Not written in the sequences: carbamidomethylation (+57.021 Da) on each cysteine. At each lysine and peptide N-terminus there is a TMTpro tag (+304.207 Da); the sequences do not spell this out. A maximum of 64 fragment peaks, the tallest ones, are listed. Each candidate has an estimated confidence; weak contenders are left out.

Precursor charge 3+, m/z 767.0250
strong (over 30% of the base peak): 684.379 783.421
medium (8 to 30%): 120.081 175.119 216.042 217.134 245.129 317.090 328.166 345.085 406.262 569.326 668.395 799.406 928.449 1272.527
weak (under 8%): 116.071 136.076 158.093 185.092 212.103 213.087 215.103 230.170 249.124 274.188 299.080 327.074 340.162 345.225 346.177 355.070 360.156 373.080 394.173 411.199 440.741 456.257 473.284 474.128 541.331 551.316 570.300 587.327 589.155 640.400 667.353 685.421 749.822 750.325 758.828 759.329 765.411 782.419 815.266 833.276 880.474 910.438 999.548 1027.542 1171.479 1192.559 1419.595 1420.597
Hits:
1. TYVDPFTY(+79.97)EDPNQAVR (0.99)
PTMs: phosphorylation on Y8; Formula: C94[13C]7H149N22[15N]2O35P; Monoisotopic mass: 2298.0530 Da; Error: +0.1 ppm; Explained intensity: 95%; Bonds covered: 15 of 15; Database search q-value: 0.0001; Protein match: Ephrin type-A receptor 4 (EPHA4, P54764); Residues: 595-610; Species: Homo sapiens; Neutral mass: 2298.053 Da; Order not shown by the fragments: none
Peak labels: 120.081 [immonium F] | 136.076 [immonium Y] | 158.093 [y1-NH3] | 175.119 [y1] | 185.092 [DP-CO internal] | 212.103 [PN internal] | 213.087 [DP internal] | 215.103 [VD internal] | 216.042 [immonium Y(ph)] | 217.134 [PF-CO internal] | 245.129 [PF internal] | 249.124 [FT internal] | 274.188 [y2] | 317.090 [TY(+79.97)-CO internal] | 327.074 [TY(+79.97)-H2O internal] | 328.166 [PFT-H2O internal] | 340.162 [PNQ internal] | 345.085 [TY(+79.97) internal] | 345.225 [y3] | 346.177 [PFT internal] | 355.070 [Y(+79.97)E-H2O internal] | 360.156 [DPF internal] | 373.080 [Y(+79.97)E internal] | 406.262 [b1] | 411.199 [PNQA internal] | 456.257 [y4-NH3] | 473.284 [y4] | 474.128 [TY(+79.97)E internal] | 541.331 [a2] | 551.316 [b2-H2O] | 569.326 [b2] | 570.300 [y5-NH3] | 587.327 [y5] | 589.155 [TY(+79.97)ED internal] | 640.400 [a3] | 667.353 [y6-NH3] | 668.395 [b3] | 684.379 [y6] | 749.822 [y12-H2O²⁺] | 750.325 [y12-H2O²⁺ iso1] | 758.828 [y12²⁺] | 759.329 [y12²⁺ iso1] | 765.411 [b4-H2O] | 783.421 [b4] | 799.406 [y7] | 833.276 [PFTY(+79.97)ED internal] | 880.474 [b5] | 910.438 [y8-H2O] | 928.449 [y8] | 999.548 [a6] | 1027.542 [b6] | 1171.479 [y9] | 1272.527 [y10] | 1419.595 [y11] | 1420.597 [y11 iso1]

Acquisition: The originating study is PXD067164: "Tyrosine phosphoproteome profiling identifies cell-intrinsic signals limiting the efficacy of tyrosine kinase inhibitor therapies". The sample was sourced from Homo sapiens. Protease: trypsin. Measured on Orbitrap Exploris 480 (HCD).